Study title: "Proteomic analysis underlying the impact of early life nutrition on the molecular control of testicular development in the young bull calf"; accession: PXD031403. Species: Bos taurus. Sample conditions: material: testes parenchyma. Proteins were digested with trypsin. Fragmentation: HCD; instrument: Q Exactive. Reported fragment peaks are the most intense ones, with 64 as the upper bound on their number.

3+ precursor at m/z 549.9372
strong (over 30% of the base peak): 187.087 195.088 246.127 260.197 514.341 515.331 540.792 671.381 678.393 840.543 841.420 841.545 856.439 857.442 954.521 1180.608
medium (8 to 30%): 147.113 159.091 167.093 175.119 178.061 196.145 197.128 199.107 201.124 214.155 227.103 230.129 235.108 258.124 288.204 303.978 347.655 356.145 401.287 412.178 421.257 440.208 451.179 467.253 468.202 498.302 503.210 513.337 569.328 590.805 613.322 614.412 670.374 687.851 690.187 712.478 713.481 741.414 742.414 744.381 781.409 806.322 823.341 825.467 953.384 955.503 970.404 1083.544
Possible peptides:
  C(cam)LGHPEEFYNLLR - almost certain
Modifications: carbamidomethylation on C1 | Chemical formula: C74H110N20O21S | Error: +1.4 ppm | Matched intensity: 38% | Bond coverage: 11 of 12 | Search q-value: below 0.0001 | Source protein: Squalene synthase (FDFT1, Q32KR6) | Measured neutral mass: 1646.790 Da | Stretches of unproven order: G3-H4
Fragment ions:
m/z 175.119: y1
m/z 288.204: y2
m/z 401.287: y3
m/z 515.331: y4
m/z 678.393: y5
m/z 825.467: y6
m/z 954.521: y7
m/z 1083.544: y8
m/z 1180.608: y9
m/z 590.805: y9++
m/z 687.851: y11++
m/z 744.381: y12++
m/z 468.202: b4
m/z 347.655: b6++
m/z 823.341: b7
m/z 412.178: b7++
m/z 970.404: b8
m/z 498.302: y4-NH3
m/z 246.127: a2
m/z 440.208: a4
m/z 356.145: PEE internal